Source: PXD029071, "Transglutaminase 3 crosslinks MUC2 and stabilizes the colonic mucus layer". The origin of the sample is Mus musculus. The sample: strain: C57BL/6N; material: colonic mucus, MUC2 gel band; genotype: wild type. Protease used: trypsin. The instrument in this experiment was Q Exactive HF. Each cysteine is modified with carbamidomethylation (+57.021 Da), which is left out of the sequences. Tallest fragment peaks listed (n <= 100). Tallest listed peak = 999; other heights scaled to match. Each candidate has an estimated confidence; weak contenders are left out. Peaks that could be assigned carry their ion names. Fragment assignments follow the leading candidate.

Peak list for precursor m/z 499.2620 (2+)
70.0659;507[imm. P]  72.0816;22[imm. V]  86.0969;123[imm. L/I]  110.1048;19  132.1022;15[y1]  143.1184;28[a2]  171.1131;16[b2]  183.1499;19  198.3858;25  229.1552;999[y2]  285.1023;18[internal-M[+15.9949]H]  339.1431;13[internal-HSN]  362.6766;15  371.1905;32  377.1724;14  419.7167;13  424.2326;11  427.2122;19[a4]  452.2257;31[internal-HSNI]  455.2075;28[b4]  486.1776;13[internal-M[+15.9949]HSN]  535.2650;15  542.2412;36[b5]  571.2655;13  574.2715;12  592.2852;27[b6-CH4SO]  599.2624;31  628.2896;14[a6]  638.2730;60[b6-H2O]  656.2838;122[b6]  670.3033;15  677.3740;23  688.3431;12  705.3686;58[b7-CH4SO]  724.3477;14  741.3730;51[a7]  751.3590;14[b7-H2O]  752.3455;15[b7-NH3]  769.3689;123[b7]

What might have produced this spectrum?
AVM[+15.9949]HSNIPL
How sure: 98%

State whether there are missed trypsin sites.
None.

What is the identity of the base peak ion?
m/z: 229.1552 | Ion: y2 | Description: the last 2 residues (PL), charge 1+

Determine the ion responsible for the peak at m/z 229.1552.
Identity of m/z 229.1552: y2 - the last 2 residues (PL), charge 1+.

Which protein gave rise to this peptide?
Mucin-2 (Muc2, Q80Z19), residues 2915 to 2923.